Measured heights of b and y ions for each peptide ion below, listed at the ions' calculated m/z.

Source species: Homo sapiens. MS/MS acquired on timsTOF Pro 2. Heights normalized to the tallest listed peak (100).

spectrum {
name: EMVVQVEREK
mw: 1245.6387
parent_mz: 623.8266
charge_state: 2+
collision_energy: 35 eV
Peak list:
261.090/51 (b2);
360.159/70 (b3);
432.257/77 (y3);
459.227/60 (b4);
561.299/45 (y4);
587.286/49 (b5);
660.367/100 (y5);
788.426/68 (y6);
887.495/33 (y7);
986.563/42 (y8)
}

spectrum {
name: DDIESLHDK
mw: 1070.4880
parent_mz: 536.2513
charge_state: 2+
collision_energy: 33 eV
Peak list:
231.061/67 (b2);
399.199/54 (y3);
512.283/6 (y4);
599.315/47 (y5);
728.357/100 (y6);
841.441/69 (y7)
}

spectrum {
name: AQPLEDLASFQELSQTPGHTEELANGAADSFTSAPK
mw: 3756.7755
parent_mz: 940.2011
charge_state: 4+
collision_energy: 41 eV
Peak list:
297.156/85 (b3);
402.235/36 (y4);
410.240/69 (b4);
462.227/80 (y9²⁺);
503.282/76 (y5);
539.282/85 (b5);
618.796/81 (y13²⁺);
650.351/67 (y6);
654.309/46 (b6);
737.383/100 (y7);
767.393/70 (b7);
804.381/76 (y16²⁺);
838.430/40 (b8);
852.410/20 (y8);
923.434/62 (y18²⁺);
923.447/80 (y9);
925.463/84 (b9);
994.484/45 (y10);
1000.471/69 (y20²⁺);
1050.995/56 (y21²⁺);
1051.505/86 (y11);
1115.025/34 (y22²⁺);
1140.543/20 (b21²⁺);
1158.541/100 (y23²⁺);
1165.548/32 (y12);
1205.064/15 (b22²⁺);
1236.585/22 (y13);
1279.604/71 (y25²⁺);
1349.670/31 (y14);
1382.657/44 (b26²⁺);
1442.716/21 (b13);
1496.202/40 (y29²⁺)
}

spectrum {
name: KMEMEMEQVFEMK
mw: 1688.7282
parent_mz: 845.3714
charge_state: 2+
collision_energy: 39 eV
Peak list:
278.153/95 (y2);
389.185/82 (b3);
407.196/67 (y3);
520.226/27 (b4);
554.264/97 (y4);
649.268/41 (b5);
653.333/88 (y5);
780.309/92 (b6);
781.391/100 (y6);
909.352/86 (b7);
910.434/67 (y7);
1037.410/79 (b8);
1041.474/38 (y8);
1136.479/64 (b9);
1170.517/30 (y9);
1283.547/60 (b10);
1412.589/42 (b11);
1430.600/12 (y11)
}

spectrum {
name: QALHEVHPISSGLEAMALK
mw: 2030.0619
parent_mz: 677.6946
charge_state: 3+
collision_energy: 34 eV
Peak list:
260.197/42 (y2);
408.212/76 (b7²⁺);
450.246/53 (b4);
533.312/27 (y5);
579.289/50 (b5);
608.834/100 (y12²⁺);
628.823/52 (b12²⁺);
662.354/68 (y6);
677.363/67 (y13²⁺);
678.357/47 (b6);
685.365/45 (b13²⁺);
726.898/82 (y14²⁺);
749.886/52 (b14²⁺);
775.438/63 (y7);
785.405/69 (b15²⁺);
815.416/58 (b7);
832.460/60 (y8);
859.948/45 (y16²⁺);
886.443/54 (b17²⁺);
912.469/25 (b8);
919.492/48 (y9);
1006.524/36 (y10);
1119.608/59 (y11)
}